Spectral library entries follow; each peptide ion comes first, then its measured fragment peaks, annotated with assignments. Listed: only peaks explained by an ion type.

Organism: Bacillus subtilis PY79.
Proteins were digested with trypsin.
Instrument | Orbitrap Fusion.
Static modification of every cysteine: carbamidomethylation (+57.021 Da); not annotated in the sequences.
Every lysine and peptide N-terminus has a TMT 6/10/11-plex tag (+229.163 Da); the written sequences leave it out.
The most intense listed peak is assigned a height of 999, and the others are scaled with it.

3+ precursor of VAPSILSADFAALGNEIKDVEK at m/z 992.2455
120.081 174 Imm-F
185.092 96 internal-PS
230.170 999 cleaved tag
301.244 281 a1+
329.239 506 b1+
372.281 87 a2+
376.277 274 y1+
400.277 439 b2+
505.320 97 y2+
584.362 224 b4+
604.388 219 y3+
669.452 86 a5+
697.447 300 b5+
719.416 135 y4+
810.531 234 b6+
897.561 123 b7+
1076.674 176 y5+
1083.620 320 b9+
1189.759 128 y6+
1489.867 283 y9+
1602.946 108 y10+
1892.094 185 y13+
2974.711 465 prec+
Estimated probability: 0.99

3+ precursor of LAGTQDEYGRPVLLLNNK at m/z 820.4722
136.076 98 Imm-Y
230.171 999 cleaved tag
310.213 99 internal-PVL
315.260 266 a1+
343.255 296 b1+
376.277 161 y1+
414.293 155 b2+
471.314 94 b3+
490.320 123 y2+
572.362 92 b4+
604.364 210 y3+
700.421 87 b5+
717.448 192 y4+
815.448 384 b6+
830.532 135 y5+
943.616 99 y6+
944.491 240 b7+
1139.737 225 y8+
1303.651 98 b10-NH3+
1320.677 90 b10+
1515.924 82 y11+
1644.966 197 y12+
2046.121 104 y16+
2117.158 180 y17+
2459.406 812 prec+
Estimated probability: 0.99

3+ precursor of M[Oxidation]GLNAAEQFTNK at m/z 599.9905
120.081 164 Imm-F
230.170 999 cleaved tag
376.276 490 y1+
490.320 254 y2+
547.312 118 b3+
591.368 444 y3+
597.357 156 b4-CH4SO+
661.356 403 b4+
668.399 207 b5-CH4SO+
732.393 651 b5+
738.437 278 y4+
803.430 240 b6+
868.475 171 b7-CH4SO+
932.473 128 b7+
Estimated probability: 0.99

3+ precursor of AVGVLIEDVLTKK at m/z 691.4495
230.171 999 cleaved tag
273.214 123 a1+
301.208 283 b1+
376.277 638 y1+
400.277 179 b2+
457.299 229 b3+
528.373 120 a4+
556.368 377 b4+
669.452 490 b5+
733.537 119 y2+
782.536 189 b6+
834.584 216 y3+
947.667 310 y4+
1026.606 448 b8+
1046.736 655 y5+
1125.672 115 b9+
1161.763 219 y6+
1290.804 293 y7+
1403.885 252 y8+
1673.065 191 y11+
1772.135 162 y12+
Estimated probability: 0.99